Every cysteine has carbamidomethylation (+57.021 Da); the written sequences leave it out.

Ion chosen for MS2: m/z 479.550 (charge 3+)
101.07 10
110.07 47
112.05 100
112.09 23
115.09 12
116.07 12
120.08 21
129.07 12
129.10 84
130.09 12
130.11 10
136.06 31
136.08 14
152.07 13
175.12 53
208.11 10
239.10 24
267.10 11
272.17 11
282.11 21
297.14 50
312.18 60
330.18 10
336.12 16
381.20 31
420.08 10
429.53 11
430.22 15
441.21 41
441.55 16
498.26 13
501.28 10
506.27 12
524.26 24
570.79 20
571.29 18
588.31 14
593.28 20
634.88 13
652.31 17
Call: KALEQQMES[+79.9663]HR, 99%
Molecular formula: C55H94N19O22PS
Calculated monoisotopic mass: 1435.6279 Da
Protein match: Kinesin heavy chain isoform 5C (KIF5C, O60282)
Organism: Homo sapiens
Observed mass: 1435.628 Da
Order not shown by the fragments: K1-E4, Q5-S9
Fragment ions:
mz,ion
312.18,y(2)
175.12,y(1)
110.07,imm H
381.20,y(3)-98
498.26,y(7)^2+
101.07,a(1) or b(2)^2+

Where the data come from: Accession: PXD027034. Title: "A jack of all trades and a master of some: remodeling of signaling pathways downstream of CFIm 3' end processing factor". Origin (species): Homo sapiens. Experimental condition: material: cultured cells (cell line). MS used: Q Exactive HF. The fragment scans are low resolution (about ±0.5 m/z).